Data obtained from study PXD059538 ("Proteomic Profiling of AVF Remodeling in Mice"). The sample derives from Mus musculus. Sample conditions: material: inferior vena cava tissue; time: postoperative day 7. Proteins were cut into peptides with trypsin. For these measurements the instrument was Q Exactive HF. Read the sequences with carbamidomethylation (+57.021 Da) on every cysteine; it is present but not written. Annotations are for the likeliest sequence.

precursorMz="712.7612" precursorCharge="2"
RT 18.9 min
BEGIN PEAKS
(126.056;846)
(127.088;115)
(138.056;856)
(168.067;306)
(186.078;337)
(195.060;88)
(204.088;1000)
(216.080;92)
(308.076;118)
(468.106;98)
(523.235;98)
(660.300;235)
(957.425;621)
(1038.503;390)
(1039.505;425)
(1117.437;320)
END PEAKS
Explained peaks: y4 at 523.235; y5 +H at 660.300; y8 +PAE at 957.425; y9 +C at 1117.437; b2 +CM(+15.99) at 308.076; b3 +C at 468.106
Match: CM(+15.99)CPAEHTSCR
Certainty: high, 90%
Also possible: nothing close
Mods: oxidation on M2; Formula: C52H85N19O20S4; Calculated monoisotopic mass: 1423.5101 Da; Precursor mass error: -1.6 ppm; Matched intensity: 25%; Backbone bonds with an ion: 4 of 10; Taxon: Mus musculus; Neutral mass: 1423.508 Da